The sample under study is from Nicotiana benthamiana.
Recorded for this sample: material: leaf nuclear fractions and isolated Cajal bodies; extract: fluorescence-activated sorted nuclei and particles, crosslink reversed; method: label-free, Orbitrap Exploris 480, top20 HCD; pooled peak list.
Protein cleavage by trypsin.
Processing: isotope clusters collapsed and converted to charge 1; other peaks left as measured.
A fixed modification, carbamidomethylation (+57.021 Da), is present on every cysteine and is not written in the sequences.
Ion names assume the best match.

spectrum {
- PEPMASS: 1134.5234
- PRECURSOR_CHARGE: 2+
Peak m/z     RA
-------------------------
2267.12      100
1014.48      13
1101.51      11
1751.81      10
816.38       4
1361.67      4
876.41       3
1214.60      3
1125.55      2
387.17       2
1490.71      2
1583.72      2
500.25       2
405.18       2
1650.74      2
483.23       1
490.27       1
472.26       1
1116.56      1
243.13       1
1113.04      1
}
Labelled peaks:
816.38	y7
1014.48	y9 +PT
1101.51	y10 +S
1214.60	y11 +L
1361.67	y12 +F
1490.71	y13 +E
1650.74	y14 +C
243.13	b2 +EI
Candidates, best first:
1) EIIDFCEFLSPTPEEQASR (confidence 90%)
Mods: only the fixed ones; Chemical formula: C99H150N24O35S; Calculated monoisotopic mass: 2267.0416 Da; Intensity explained: 23%; Residues the ladder does not order: E1-I2, I3-F5, P11-T12, P13-R19